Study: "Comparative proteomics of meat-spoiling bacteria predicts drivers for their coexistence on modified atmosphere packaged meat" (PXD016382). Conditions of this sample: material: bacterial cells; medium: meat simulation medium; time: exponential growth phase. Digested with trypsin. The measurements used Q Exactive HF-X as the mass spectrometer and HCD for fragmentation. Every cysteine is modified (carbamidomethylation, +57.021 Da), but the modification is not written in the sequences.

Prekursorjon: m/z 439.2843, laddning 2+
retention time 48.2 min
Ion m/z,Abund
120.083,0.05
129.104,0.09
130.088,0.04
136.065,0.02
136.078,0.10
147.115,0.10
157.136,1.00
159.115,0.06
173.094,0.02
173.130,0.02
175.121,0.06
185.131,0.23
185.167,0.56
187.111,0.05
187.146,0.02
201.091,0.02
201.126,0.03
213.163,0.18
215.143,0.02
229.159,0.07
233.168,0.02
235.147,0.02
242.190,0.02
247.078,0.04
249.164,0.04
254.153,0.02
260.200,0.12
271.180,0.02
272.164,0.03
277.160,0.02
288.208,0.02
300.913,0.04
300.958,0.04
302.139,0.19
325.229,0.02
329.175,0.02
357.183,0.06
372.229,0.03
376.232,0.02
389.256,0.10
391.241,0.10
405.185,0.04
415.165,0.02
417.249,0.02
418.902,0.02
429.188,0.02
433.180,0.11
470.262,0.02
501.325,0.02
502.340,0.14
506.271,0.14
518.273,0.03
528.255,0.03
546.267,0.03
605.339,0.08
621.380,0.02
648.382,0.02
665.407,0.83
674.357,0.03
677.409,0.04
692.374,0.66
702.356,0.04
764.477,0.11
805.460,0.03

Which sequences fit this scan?
- IVYLTIR: 99%

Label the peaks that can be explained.
Imm-Y = 136.078; y1 = 175.121; a2 = 185.167; b2 = 213.163; y2-17 = 271.180; y2 = 288.208; y3-17 = 372.229; b3 = 376.232; y3 = 389.256; y4 = 502.340; y5-17 = 648.382; y5 = 665.407; y6 = 764.477

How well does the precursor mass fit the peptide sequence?
Theoretical m/z 439.2789; mass error +12.2 ppm.

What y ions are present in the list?
y1, y2, y3, y4, y5 and y6.

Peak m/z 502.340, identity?
m/z 502.340 is assigned as y4, that is, the last 4 residues (LTIR), charge 1+.

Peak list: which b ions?
b2 and b3.